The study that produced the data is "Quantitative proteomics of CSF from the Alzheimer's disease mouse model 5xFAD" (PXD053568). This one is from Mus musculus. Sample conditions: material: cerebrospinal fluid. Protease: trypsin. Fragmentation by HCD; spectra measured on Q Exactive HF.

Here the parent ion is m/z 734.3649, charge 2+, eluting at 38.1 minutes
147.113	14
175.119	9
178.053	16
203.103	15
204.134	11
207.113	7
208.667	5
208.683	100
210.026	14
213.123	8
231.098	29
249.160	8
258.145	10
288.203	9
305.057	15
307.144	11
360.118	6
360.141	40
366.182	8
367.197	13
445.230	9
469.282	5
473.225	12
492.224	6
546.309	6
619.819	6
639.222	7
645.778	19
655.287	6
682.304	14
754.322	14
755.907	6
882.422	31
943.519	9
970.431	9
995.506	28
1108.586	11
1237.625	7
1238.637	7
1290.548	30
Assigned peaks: 147.113 (y(1)), 203.103 (a(2)), 204.134 (y(2)), 231.098 (b(2)), 360.141 (b(3)), 367.197 (y(3)), 445.230 (a(4)), 473.225 (b(4)), 754.322 (y(6)), 882.422 (y(7)), 995.506 (y(8)), 1108.586 (y(9)), 1237.625 (y(10)), 1238.637 (y(10) isotope)
Potential peptides:
* TEEIIKEEEYGK - almost certain, 99%
Modified residues: none | Mass error: +0.8 ppm | Bonds covered: 8 of 11 | Taxon: Mus musculus | Specificity: one end was not made by the enzyme | Order taken from the database: T1-E2